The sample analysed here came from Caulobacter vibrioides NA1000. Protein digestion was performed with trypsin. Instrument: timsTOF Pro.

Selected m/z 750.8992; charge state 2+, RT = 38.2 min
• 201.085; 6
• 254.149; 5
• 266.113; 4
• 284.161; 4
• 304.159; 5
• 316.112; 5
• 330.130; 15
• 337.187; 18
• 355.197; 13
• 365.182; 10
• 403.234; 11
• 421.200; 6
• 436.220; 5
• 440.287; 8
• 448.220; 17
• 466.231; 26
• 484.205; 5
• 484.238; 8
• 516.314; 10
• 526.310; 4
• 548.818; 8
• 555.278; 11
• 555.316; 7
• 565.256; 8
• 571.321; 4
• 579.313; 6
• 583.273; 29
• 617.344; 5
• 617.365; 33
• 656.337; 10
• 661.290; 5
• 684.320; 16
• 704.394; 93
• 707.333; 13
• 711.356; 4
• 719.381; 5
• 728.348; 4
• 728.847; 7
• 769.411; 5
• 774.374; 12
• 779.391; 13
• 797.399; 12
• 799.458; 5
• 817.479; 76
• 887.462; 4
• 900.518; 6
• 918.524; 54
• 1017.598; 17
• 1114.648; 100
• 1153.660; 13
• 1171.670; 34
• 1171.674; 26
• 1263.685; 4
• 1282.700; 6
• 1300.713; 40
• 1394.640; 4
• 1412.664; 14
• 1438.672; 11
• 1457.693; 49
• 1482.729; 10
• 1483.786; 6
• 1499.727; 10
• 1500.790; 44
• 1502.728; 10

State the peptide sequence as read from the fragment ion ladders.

The neutral mass is 1499.784 Da for the 2+ precursor at m/z 750.8992.

Take water plus a proton (19.018) as the start and read the y series from the C-terminus:
y2 304.159: +285.141 = a gap that fits E + R, or V + W (order open)
y3 403.234: +99.075 = V
y4 516.314: +113.080 = L/I
y5 617.365: +101.051 = T
y6 704.394: +87.029 = S
y7 817.479: +113.085 = L/I
y8 918.524: +101.045 = T
y9 1017.598: +99.074 = V
y10 1114.648: +97.050 = P
y11 1171.670: +57.022 = G
y12 1300.713: +129.043 = E
Spacing between the final y ion and MH+: 200.08 = a gap that fits A + E (order open)

The b series is read from the N-terminus and starts from a proton (1.007):
b2 201.085: +200.078 = a gap that fits A + E (order open)
b3 330.130: +129.045 = E
b5 484.205: +154.075 = a gap that fits G + P (order open)
b6 583.273: +99.068 = V
b7 684.320: +101.047 = T
b8 797.399: +113.079 = L/I

Reading, N- to C-terminus: <200.078>EGPVTLSTLV<285.141> (unresolved stretches are given as masses). Any L could be I.

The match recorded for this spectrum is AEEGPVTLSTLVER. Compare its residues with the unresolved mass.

Gap 200.078 -> AE (200.080)
Gap 285.141 -> ER (285.144)
Calculated mass 1499.783 Da; observed 1499.784 Da.

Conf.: very strong
What each peak is:
ion	m/z
y2	304.159
y3	403.234
y4	516.314
y5	617.365
y6	704.394
y7	817.479
y8	918.524
y9	1017.598
y10	1114.648
y11	1171.670
y12	1300.713
b2	201.085
b3	330.130
b5	484.205
b6	583.273
b7	684.320
b8	797.399
y8-H2O	900.518
y10-H2O++	548.818
y11-H2O	1153.660
y12-H2O	1282.700
b8-H2O	779.391
a6	555.278
a8	769.411
parent	1500.790
int(GPV)	254.149
int(EEG)	316.112
int(GPVT)	355.197